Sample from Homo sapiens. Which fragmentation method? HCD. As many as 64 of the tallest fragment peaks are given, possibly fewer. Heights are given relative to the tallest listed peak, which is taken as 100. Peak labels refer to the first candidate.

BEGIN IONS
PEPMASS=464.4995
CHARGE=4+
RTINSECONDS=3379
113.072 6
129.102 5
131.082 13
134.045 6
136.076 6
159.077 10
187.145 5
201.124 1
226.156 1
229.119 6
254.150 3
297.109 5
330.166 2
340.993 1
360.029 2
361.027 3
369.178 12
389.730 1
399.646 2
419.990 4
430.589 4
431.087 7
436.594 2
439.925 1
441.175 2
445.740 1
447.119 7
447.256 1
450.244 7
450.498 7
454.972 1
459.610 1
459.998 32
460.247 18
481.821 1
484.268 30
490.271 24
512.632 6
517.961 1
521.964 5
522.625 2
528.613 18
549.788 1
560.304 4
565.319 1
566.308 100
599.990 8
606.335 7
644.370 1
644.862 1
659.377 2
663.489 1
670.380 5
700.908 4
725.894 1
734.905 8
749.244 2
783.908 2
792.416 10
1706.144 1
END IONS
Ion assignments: y1 134.045, y2 297.109, y8 2+ 549.788, y9 2+ 606.335, y10 2+ 670.380, y10 3+ 447.256, y11 2+ 734.905, y11 3+ 490.271, y12 2+ 792.416, y12 3+ 528.613, y13 3+ 566.308, y14 3+ 599.990, y14 4+ 450.244, b2 159.077, y11-H2O 2+ 725.894, y12-NH3 2+ 783.908, b3-H2O 254.150, b4-H2O 369.178, a2 131.082, precursor-H2O 4+ 459.998, precursor-NH3 4+ 460.247, internal-LD-CO 201.124, internal-LD 229.119, internal-TLD 330.166, imm. Y 136.076, y14 4+ isotope 450.498
Peptide candidates:
#1 GTLDEKLRWAFKLYD, probability 99%
Monoisotopic mass: 1853.9676 Da
Error: +0.7 ppm
Share of listed intensity explained: 73%
Cleavages seen: 9 of 14
From protein: Neuronal calcium sensor 1 (NCS1, P62166)
Location: 95-109
Taxon: Homo sapiens
Neutral mass: 1853.969 Da
Order not shown by the fragments: R8-L13